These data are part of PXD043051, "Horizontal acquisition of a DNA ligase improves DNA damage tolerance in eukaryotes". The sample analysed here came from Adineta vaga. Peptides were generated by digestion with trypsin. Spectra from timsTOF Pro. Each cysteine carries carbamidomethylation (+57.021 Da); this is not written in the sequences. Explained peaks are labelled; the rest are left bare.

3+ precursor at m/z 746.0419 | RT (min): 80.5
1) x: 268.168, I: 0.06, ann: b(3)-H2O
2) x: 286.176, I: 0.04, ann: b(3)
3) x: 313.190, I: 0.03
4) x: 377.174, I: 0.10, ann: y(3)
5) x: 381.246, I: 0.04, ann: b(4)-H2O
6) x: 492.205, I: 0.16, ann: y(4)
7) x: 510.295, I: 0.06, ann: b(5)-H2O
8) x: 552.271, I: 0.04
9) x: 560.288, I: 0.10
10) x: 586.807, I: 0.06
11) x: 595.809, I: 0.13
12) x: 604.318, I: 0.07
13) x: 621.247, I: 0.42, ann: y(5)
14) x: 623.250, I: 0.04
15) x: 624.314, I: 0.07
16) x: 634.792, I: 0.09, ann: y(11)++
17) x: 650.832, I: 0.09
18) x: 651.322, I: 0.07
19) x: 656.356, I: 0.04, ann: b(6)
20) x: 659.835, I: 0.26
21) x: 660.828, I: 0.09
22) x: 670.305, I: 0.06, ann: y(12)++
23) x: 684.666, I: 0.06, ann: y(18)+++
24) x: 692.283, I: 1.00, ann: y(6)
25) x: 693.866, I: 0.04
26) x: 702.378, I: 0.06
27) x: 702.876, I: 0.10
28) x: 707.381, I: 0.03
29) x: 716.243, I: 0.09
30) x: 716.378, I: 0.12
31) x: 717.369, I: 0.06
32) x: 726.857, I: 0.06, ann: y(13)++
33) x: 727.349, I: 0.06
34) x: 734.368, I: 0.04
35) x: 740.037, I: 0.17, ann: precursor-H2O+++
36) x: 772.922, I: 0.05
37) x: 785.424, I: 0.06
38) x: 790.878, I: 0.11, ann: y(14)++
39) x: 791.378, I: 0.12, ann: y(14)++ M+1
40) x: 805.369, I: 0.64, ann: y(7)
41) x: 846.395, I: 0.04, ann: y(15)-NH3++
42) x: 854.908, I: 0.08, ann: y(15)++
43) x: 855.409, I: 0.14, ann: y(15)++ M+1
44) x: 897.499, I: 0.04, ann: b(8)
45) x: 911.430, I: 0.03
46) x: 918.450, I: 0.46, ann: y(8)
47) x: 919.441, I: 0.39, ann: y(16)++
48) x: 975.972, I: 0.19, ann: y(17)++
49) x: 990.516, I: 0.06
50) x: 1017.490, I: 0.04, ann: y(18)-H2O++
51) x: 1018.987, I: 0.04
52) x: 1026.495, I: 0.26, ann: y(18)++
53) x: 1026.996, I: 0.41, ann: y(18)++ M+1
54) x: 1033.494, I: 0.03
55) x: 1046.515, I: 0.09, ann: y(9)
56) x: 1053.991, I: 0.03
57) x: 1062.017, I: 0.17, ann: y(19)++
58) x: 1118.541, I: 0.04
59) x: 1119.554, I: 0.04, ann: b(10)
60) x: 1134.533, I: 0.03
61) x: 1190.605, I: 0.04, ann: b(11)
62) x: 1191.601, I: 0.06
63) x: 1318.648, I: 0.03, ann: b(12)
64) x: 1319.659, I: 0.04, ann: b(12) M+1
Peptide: IATLEQQLAEAQLIAEDSDR plus a sodium ion in place of a proton (+21.982 Da), site not determined - 90%
Precursor neutral mass: 2235.104 Da